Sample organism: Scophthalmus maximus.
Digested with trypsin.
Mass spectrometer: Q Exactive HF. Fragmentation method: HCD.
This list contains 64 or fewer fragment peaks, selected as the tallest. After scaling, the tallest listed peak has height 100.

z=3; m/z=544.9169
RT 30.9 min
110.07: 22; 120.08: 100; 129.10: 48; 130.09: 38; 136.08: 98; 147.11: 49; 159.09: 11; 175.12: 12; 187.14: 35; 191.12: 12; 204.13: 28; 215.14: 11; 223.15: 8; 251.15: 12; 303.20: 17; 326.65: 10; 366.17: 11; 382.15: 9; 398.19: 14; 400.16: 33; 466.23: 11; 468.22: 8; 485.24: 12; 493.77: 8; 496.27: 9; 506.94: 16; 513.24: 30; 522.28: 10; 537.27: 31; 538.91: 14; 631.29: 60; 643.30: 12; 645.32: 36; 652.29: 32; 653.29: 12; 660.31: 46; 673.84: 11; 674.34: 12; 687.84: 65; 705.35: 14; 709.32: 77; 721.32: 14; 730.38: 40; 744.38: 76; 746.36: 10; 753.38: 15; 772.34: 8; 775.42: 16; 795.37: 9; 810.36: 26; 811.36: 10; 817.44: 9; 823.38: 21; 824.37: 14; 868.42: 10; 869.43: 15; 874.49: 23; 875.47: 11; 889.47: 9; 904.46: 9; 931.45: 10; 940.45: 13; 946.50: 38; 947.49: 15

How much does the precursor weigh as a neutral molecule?
It is 1631.729 Da, since (m/z − 1.00728) × 3 gives that value.

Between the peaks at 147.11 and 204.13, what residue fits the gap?
gap=57.02; residue=glycine (G); residue mass=57.02

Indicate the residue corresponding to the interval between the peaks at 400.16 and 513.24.
A gap of 113.08 fits leucine or isoleucine (L/I), residue mass 113.08.

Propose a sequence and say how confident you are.
FDHIFYTGN(deam)SM(ox)VGK (0.99)

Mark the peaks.
y_1 +K at 147.11; y_2 +G at 204.13; y_3 +V at 303.20; y_5 +SM(ox) at 537.27; y_6 +N(deam) at 652.29; y_6 2+ at 326.65; y_7 +G at 709.32; y_8 +T at 810.36; b_3 +FDH at 400.16; b_4 +I at 513.24; b_5 +F at 660.31; b_6 +Y at 823.38; y_1-H2O at 129.10; y_1-NH3 at 130.09; y_7-CH4SO at 645.32; y_8-CH4SO at 746.36; precursor-H2O 3+ at 538.91; internal HI-CO at 223.15; internal HI at 251.15; internal DHI at 366.17; immonium H at 110.07; immonium F at 120.08; immonium Y at 136.08

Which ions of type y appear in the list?
y1, y2, y3, y5, y6, y7 and y8.

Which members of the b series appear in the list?
b3, b4, b5 and b6.

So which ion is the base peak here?
You are looking at immonium F at m/z 120.08, which corresponds to the immonium ion of phenylalanine.